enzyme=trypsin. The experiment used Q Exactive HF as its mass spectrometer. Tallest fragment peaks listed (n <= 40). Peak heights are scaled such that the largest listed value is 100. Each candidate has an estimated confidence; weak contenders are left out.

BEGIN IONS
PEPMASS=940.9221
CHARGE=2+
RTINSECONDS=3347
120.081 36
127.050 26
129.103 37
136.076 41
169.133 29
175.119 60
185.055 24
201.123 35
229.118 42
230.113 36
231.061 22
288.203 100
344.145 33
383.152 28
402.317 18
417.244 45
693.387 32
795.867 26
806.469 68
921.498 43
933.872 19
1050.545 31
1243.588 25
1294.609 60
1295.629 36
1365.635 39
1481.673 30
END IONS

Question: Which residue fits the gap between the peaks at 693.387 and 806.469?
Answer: Spacing 113.082 -> leucine or isoleucine (L/I), residue mass 113.084.

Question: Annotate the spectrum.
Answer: {"136.076": "Y immonium", "175.119": "y1", "201.123": "int DL-28", "229.118": "int DL", "231.061": "int DD", "288.203": "y2", "344.145": "int DLD", "383.152": "b4-18", "417.244": "y3", "693.387": "y5", "806.469": "y6", "921.498": "y7", "1050.545": "y8", "1294.609": "y10", "1365.635": "y11"}

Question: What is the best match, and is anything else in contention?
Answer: GDLDDADEEDLYLELR
ID confidence: 99%

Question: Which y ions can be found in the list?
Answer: y1, y2, y3, y5, y6, y7, y8, y10 and y11.